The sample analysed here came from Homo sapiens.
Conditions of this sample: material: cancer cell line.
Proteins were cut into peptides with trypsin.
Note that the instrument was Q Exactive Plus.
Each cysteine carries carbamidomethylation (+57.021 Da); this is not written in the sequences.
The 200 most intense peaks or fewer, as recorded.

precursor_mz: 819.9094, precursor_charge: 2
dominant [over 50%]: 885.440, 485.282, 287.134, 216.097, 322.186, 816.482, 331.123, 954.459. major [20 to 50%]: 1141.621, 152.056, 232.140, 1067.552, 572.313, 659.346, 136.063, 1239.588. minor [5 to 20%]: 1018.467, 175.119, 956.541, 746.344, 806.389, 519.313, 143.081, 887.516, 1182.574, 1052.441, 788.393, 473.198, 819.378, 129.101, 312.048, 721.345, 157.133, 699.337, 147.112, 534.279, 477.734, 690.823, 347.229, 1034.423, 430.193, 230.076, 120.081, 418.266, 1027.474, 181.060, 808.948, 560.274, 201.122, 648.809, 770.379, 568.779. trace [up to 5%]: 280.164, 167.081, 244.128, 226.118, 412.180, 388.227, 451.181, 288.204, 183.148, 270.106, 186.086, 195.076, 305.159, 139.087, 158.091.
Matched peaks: 147.112 y1 +K, 347.229 y3 +SL, 418.266 y4 +A, 519.313 y5 +T, 816.482 y8 +PSL, 887.516 y9 +A, 1182.574 y11 +QS[Phospho], 1239.588 y12 +G, 216.097 b2 +SQ, 287.134 b3 +A, 129.101 y1-H2O, 956.541 y10-H3PO4, 1141.621 y12-H3PO4, 270.106 b3-NH3
Assignment: SQALGQS[Phospho]APSLTASLK, probability 0.99
Formula: C66H116N19O27P
Precursor error: +1.0 ppm
Bonds covered: 10 of 15
Precursor neutral mass: 1637.804 Da